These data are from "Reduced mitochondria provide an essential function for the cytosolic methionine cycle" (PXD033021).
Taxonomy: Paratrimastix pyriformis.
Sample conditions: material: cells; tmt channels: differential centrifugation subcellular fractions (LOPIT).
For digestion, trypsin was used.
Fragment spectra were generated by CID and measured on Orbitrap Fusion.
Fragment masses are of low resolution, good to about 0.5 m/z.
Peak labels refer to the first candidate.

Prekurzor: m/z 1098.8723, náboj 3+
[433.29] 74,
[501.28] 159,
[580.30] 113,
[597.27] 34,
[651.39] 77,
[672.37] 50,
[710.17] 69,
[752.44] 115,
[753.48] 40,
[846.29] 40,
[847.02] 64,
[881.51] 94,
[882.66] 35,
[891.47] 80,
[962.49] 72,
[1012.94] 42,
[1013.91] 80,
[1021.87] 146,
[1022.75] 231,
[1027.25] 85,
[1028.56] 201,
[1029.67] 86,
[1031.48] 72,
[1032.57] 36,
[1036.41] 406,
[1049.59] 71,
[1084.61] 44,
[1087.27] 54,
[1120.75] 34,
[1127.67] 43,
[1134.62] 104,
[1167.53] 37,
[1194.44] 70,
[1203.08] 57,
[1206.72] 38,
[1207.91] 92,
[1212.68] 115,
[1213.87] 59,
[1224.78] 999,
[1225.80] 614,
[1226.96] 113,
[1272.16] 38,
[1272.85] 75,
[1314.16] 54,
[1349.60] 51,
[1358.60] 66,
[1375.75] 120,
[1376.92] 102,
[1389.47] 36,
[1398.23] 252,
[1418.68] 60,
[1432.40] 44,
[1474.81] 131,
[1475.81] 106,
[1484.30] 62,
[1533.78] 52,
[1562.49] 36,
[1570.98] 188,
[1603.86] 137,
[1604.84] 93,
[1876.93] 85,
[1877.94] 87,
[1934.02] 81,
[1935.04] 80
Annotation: 433.29 (y2 +GK(tmt)), 580.30 (y3 +F), 651.39 (y4 +A), 752.44 (y5 +T), 1028.56 (y7 +FE), 1127.67 (y8 +V), 1224.78 (y9 +P), 710.17 (y11²⁺ +GH), 1533.78 (y12 +D), 501.28 (b3 +(tmt)-VGD), 891.47 (b6 +FNE), 962.49 (b7 +A), 1049.59 (b8 +S), 1212.68 (b9 +Y), 1375.75 (b10 +Y), 1474.81 (b11 +V), 1603.86 (b12 +E), 1876.93 (b15 +GTD), 1934.02 (b16 +G), 1036.41 (b17²⁺ +H), 1084.61 (b18²⁺ +P), 1207.91 (b20²⁺ +VF), 1272.16 (b21²⁺ +E), 1206.72 (y9-H2O), 1027.25 (b17-H2O²⁺), 881.51 (y6 or b14²⁺), 753.48 (y5 iso1), 1029.67 (y7 iso1), 1213.87 (b9 iso1), 1225.80 (y9 iso1), 1376.92 (b10 iso1), 1475.81 (b11 iso1), 1604.84 (b12 iso1), 1877.94 (b15 iso1), 1935.04 (b16 iso1)
Match: (tmt)-VGDFNEASYYVEGTDGHPVFETAFGK(tmt) (confidence 0.99)
Formula: C145[13C]8H218N32[15N]2O47 | Monoisotopic mass: 3293.5923 Da | Matched intensity: 69% | Backbone bonds with an ion: 19 of 25 | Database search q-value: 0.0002 | Protein match: Beta-alanine synthase (PAPYR_7641, A0ABQ8UCJ0) | Taxon: Paratrimastix pyriformis | Measured neutral mass: 3293.595 Da | Order taken from the database: V1-D3, F4-E6, G13-T14, G25-K26